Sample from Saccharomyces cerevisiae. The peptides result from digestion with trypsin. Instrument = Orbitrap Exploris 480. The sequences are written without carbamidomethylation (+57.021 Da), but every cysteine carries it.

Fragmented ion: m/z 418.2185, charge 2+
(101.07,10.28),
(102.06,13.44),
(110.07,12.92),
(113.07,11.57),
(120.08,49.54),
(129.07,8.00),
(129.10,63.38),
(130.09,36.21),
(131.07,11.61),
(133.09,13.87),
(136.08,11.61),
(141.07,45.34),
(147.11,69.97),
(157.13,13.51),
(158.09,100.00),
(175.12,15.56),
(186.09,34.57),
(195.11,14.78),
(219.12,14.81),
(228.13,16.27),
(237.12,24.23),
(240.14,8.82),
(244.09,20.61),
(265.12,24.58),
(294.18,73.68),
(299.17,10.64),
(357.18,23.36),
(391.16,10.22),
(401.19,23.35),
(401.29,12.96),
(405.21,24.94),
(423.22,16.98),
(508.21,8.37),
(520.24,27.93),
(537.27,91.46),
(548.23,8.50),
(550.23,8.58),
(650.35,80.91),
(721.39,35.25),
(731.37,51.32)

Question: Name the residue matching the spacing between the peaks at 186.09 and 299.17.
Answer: A gap of 113.08 fits leucine or isoleucine (L/I), residue mass 113.08.

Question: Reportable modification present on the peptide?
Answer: No.

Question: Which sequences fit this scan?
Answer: NALNEFK, probability 99%

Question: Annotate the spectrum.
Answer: y1 = 147.11; y2 = 294.18; y3 = 423.22; y4 = 537.27; y5 = 650.35; y6 = 721.39; b2 = 186.09; b3 = 299.17; y1-H2O = 129.10; y1-NH3 = 130.09; y3-H2O = 405.21; y4-NH3 = 520.24; a2 = 158.09; internal LN = 228.13; internal NE = 244.09; internal LNE = 357.18; internal NEF = 391.16; immonium E = 102.06; immonium F = 120.08

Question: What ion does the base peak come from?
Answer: The peak at m/z 158.09 is assigned to a2, which represents the first 2 residues (NA), charge 1+, minus CO.

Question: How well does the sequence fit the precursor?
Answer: The m/z should be 418.2191 in theory, so the error is -1.3 ppm.

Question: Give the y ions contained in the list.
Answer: y1, y2, y3, y4, y5 and y6.

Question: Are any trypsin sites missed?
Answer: No, none.